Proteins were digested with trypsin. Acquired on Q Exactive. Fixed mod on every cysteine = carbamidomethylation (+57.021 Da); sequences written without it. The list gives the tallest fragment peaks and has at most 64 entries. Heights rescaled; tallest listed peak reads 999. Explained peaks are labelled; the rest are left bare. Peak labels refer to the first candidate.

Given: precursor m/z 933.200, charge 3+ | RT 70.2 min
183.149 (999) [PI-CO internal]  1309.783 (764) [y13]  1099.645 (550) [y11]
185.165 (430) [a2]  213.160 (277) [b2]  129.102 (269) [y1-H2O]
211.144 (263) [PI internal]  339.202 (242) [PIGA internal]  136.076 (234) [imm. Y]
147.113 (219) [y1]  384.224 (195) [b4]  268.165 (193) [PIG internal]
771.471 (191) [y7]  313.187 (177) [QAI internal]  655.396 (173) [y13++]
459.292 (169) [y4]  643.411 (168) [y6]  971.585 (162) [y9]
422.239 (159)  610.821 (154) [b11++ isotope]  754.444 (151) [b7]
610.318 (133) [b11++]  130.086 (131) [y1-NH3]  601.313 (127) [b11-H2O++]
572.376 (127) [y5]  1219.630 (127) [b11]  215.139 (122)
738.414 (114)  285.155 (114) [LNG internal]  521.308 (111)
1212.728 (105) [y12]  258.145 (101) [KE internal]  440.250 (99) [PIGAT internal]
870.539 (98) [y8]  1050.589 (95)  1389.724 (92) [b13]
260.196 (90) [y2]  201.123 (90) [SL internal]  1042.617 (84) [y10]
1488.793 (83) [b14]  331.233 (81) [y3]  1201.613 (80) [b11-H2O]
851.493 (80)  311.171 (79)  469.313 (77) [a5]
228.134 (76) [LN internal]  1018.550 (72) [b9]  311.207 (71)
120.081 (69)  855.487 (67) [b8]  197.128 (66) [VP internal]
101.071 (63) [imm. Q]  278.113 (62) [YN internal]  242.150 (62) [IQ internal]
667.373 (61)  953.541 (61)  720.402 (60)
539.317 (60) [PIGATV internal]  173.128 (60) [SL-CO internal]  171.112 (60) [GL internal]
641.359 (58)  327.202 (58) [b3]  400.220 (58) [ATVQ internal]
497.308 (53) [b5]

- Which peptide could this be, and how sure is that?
  1. VLNGLKETYNSLGVPIGATVQAIQAIK: confident, 99%

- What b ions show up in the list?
  b2, b3, b4, b5, b7, b8, b9, b11, b13 and b14.

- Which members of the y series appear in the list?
  y1, y2, y3, y4, y5, y6, y7, y8, y9, y10, y11, y12 and y13.